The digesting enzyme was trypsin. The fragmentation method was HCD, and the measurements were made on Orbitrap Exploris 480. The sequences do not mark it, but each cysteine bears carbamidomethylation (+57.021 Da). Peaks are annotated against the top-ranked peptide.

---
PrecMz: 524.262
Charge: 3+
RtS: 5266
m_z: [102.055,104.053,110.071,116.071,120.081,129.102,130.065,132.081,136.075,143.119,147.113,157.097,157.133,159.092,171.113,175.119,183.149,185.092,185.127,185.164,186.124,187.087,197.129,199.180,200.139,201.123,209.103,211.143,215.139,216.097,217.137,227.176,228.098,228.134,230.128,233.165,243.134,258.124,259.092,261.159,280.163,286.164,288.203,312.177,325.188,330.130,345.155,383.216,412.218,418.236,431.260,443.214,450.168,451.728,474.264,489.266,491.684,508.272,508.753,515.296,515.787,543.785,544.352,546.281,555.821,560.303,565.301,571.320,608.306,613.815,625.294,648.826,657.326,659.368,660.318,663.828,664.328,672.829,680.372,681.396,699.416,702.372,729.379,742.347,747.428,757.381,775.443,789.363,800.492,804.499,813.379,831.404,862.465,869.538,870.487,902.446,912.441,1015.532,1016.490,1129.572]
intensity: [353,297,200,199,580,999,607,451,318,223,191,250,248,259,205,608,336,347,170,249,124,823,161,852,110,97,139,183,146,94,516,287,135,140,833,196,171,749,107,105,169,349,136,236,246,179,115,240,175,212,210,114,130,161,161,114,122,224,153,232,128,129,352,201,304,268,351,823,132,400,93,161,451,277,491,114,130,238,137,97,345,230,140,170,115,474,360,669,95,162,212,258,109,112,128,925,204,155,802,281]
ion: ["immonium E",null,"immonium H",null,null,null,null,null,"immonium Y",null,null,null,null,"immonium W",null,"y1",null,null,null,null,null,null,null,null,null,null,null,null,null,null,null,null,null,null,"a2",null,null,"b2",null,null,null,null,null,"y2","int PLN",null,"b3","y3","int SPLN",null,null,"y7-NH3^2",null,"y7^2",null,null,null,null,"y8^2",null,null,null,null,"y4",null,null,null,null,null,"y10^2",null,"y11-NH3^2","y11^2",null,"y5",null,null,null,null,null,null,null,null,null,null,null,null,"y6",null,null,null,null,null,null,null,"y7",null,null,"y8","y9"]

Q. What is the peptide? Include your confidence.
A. AWSPLNLENYAHR (99%)
Probable co-eluting peptide: GKFPIGVIGEPGELR [z=3] - b2 (186.124), y2 (288.203), y4 (474.264), y5 (571.320), b7 (699.416), y7 (757.381)